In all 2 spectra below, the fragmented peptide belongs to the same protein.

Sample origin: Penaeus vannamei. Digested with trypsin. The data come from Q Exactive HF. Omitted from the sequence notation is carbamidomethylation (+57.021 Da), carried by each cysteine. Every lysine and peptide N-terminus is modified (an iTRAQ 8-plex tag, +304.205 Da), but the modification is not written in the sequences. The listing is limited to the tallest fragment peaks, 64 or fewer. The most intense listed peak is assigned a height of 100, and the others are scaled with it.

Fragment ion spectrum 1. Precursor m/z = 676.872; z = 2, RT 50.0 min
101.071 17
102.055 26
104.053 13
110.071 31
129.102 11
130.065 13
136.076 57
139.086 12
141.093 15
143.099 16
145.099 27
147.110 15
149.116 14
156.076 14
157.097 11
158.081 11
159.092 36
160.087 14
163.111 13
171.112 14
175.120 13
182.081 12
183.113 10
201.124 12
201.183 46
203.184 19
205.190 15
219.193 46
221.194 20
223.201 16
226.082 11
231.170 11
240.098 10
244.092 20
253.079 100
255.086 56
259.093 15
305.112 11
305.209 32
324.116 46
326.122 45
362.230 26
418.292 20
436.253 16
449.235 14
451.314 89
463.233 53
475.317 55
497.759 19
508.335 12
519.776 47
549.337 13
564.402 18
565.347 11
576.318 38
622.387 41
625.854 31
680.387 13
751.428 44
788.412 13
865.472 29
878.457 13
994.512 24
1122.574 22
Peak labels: 231.170 -> y2 | 362.230 -> b1 | 475.317 -> b2 | 622.387 -> b3 | 751.428 -> b4 | 865.472 -> b5 | 994.512 -> b6 | 1122.574 -> b7 | 101.071 -> imm. Q | 102.055 -> imm. E
First choice: GLFENEQVL - 99%

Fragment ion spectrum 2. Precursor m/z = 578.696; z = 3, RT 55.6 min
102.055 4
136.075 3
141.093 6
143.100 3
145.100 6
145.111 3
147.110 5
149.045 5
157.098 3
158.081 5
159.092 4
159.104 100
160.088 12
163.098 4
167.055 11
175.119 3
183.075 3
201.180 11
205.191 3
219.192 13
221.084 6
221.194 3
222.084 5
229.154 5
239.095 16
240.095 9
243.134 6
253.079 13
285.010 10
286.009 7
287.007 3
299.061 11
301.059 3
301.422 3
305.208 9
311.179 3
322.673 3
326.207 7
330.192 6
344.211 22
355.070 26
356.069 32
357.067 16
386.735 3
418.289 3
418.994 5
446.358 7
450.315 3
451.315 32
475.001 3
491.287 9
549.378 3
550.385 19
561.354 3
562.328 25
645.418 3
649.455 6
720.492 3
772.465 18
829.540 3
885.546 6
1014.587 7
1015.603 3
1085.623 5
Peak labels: 451.315 -> y1 | 550.385 -> y2 | 649.455 -> y3 | 720.492 -> y4 | 491.287 -> b1 | 562.328 -> b2 | 772.465 -> b4 | 885.546 -> b5 | 1014.587 -> b6 | 1085.623 -> b7 | 102.055 -> imm. E | 159.092 -> imm. W
First choice: WAPLLEAVVK - 99%

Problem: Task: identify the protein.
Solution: Exportin-2 (CAS, A0A3R7M401).

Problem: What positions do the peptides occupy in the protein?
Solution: GLFENEQVL (334-342), WAPLLEAVVK (863-872).

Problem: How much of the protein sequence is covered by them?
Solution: covered=19; length=968 residues; coverage=2%